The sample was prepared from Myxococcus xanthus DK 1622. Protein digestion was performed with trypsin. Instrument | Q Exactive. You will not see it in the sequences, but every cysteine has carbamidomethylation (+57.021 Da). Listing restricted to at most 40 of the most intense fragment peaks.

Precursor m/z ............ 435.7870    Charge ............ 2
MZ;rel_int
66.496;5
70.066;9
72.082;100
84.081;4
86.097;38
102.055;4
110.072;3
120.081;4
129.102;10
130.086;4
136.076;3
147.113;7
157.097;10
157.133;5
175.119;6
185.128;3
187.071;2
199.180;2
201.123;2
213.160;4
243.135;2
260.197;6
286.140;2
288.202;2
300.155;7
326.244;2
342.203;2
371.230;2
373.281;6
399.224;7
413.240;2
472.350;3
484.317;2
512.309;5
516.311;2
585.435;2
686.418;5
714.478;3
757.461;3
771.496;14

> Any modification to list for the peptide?
No reportable modification.

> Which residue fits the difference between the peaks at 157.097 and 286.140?
The two peaks differ by 129.043; this matches glutamate (E), residue mass 129.043.

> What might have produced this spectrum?
VGELVLIK
Confidence in the match: confident
Also possible: none in contention

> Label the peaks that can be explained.
72.08 (imm V), 84.08 (imm K-NH3), 86.10 (imm L/I), 102.06 (imm E), 129.10 (a2+), 130.09 (y1-NH3+), 147.11 (y1+), 157.10 (b2+), 187.07 (internal GE), 213.16 (internal LV), 243.14 (internal EL), 260.20 (y2+), 286.14 (b3+), 300.16 (internal GEL), 326.24 (internal LVL), 342.20 (internal ELV), 371.23 (a4+), 373.28 (y3+), 399.22 (b4+), 472.35 (y4+), 585.44 (y5+), 714.48 (y6+), 771.50 (y7+)

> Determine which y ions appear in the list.
y1, y2, y3, y4, y5, y6 and y7.

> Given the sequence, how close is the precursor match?
Taking 435.7866 as the calculated m/z, the error equals +1.0 ppm.